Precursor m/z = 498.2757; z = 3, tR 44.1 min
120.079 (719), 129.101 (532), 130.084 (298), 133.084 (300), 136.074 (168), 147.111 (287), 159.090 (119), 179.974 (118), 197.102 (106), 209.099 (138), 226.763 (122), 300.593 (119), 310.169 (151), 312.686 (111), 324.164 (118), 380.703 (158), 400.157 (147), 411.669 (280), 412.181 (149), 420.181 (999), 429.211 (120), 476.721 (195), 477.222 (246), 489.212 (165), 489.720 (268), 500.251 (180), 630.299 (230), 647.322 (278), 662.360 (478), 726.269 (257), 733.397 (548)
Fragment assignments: 147.111 -> y(1); 662.360 -> y(6); 733.397 -> y(7); 429.211 -> b(3); 500.251 -> b(4); 647.322 -> b(5); 324.164 -> b(5)^2+; 380.703 -> b(6)^2+; 129.101 -> y(1)-18; 130.084 -> y(1)-17; 630.299 -> b(5)-17; 209.099 -> int. HA; 120.079 -> immonium F; 136.074 -> immonium Y
Likeliest peptide: KYHAFLASESVIK
Estimated probability: 90%
PTMs: none
Elemental formula: C70H109N17O19
Theoretical neutral mass: 1491.8086 Da
Bond coverage: 6 of 12
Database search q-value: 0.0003
Protein: Large ribosomal subunit protein uL1z (RPL10AA, Q8VZB9)
Residues: 105-117
Taxon: Arabidopsis thaliana
Precursor neutral mass: 1491.805 Da
Residues the ladder does not order: K1-H3, S8-I12

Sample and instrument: Sample organism: Arabidopsis thaliana. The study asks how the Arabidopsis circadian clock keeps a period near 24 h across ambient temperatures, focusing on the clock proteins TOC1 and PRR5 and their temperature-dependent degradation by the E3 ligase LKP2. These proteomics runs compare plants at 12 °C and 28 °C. Protease used: trypsin. Spectra were recorded on Orbitrap Exploris 480 using HCD fragmentation.